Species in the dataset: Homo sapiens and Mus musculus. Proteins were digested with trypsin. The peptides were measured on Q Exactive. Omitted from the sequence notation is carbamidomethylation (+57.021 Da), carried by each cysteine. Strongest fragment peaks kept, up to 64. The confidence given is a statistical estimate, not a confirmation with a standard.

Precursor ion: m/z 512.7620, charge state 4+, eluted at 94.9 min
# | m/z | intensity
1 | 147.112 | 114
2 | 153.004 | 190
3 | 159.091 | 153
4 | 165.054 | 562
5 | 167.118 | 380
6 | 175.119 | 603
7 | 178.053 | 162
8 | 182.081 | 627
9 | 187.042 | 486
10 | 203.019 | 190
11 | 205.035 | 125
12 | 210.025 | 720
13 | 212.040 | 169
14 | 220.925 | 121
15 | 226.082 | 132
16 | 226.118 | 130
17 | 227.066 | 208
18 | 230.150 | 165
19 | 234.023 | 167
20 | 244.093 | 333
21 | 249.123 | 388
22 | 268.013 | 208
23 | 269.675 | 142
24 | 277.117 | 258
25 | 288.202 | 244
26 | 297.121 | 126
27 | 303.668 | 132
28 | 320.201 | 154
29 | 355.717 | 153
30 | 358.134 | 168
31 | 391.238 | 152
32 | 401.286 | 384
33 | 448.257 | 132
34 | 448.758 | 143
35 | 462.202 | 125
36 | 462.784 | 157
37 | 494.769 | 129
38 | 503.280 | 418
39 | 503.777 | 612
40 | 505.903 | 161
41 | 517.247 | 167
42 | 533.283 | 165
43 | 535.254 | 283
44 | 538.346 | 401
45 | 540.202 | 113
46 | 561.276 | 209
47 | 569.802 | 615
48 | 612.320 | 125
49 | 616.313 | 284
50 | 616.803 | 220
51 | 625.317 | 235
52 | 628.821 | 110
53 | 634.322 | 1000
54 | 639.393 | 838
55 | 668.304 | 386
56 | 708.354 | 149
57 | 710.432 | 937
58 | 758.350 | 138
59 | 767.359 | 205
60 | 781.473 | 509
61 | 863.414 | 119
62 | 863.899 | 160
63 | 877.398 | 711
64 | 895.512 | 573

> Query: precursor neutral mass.
Mass (neutral) 2047.019 Da, computed as (m/z − 1.00728) × 4.

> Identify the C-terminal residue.
Arginine (R)

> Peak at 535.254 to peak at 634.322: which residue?
The difference is 99.068, which corresponds to valine (V), residue mass 99.068.

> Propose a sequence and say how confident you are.
TKMSSVFEDQNAATHLIR
Estimated confidence: 99%

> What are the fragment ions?
175.119,y1
288.202,y2
401.286,y3
538.346,y4
269.675,y4^2
639.393,y5
320.201,y5^2
710.432,y6
355.717,y6^2
781.473,y7
391.238,y7^2
895.512,y8
448.257,y8^2
569.802,y10^2
230.150,b2
535.254,b5
634.322,b6
503.280,y9-18^2
503.777,y9-17^2
517.247,b5-18
616.313,b6-18
244.093,internal-DQ
249.123,internal-FE-28
277.117,internal-FE
358.134,internal-DQN
448.758,y8^2 iso1

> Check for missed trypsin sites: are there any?
Yes: after K2 (1 in all).